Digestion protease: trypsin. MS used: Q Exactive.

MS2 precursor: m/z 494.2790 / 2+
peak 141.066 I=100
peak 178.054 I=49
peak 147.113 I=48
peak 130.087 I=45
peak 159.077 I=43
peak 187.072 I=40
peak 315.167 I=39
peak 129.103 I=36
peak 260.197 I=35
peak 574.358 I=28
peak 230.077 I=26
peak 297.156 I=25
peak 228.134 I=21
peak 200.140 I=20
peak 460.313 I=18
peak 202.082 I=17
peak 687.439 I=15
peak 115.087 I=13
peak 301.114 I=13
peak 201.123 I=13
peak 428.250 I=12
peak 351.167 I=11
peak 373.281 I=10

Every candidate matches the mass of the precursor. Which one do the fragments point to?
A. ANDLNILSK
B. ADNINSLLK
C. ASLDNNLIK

B fits best. Tally of matched b and y ions: 5 for A, 8 for B and 4 for C.

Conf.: 99%
Interpreted peaks:
147.113	y(1)
260.197	y(2)
373.281	y(3)
460.313	y(4)
574.358	y(5)
687.439	y(6)
187.072	b(2)
301.114	b(3)
129.103	y(1)-H2O
130.087	y(1)-NH3
159.077	a(2)
200.140	int(NI-CO)
201.123	int(SL)
202.082	int(NS)
228.134	int(NI)
230.077	int(DN)
297.156	int(INS-H2O)
315.167	int(INS)
428.250	int(INSL)